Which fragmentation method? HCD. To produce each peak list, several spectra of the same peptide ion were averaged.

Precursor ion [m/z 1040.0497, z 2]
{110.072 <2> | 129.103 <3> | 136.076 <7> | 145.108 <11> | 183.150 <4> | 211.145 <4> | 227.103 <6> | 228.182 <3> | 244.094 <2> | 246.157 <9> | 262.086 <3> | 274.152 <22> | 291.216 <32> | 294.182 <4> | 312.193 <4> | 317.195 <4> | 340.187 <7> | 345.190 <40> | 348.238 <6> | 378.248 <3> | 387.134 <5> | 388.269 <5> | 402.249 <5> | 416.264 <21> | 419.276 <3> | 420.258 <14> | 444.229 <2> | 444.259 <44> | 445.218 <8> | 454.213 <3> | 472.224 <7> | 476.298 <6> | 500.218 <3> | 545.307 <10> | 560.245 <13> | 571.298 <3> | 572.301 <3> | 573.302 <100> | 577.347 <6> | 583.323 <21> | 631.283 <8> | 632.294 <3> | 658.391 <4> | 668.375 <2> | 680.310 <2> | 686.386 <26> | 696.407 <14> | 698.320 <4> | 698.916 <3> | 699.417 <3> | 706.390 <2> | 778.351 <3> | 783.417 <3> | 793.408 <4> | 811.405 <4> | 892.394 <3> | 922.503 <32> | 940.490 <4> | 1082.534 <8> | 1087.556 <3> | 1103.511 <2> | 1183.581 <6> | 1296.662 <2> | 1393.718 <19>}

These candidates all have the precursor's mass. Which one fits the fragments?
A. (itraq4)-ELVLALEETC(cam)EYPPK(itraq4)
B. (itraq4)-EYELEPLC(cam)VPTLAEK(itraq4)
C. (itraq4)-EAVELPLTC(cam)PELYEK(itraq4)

The peptide is (itraq4)-EAVELPLTC(cam)PELYEK(itraq4) (C).

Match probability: 99%
Labelled peaks:
136.076: Imm-Y
145.108: tag ion
183.150: LP-CO internal
211.145: LP internal
227.103: PE internal
246.157: a1
262.086: TC(cam) internal
274.152: b1
291.216: y1
294.182: PLT-H2O internal
312.193: PLT internal
317.195: a2
340.187: ELP internal
345.190: b2
387.134: C(cam)PE internal
402.249: y2-H2O
416.264: a3
420.258: y2
444.259: b3
472.224: PLTC(cam) internal
500.218: C(cam)PEL internal
545.307: a4
573.302: b4
583.323: y3
632.294: PELYE internal
658.391: a5
668.375: b5-H2O
686.386: b5
696.407: y4
698.320: PLTC(cam)PE internal
922.503: y6
1082.534: y7
1183.581: y8
1296.662: y9
1393.718: y10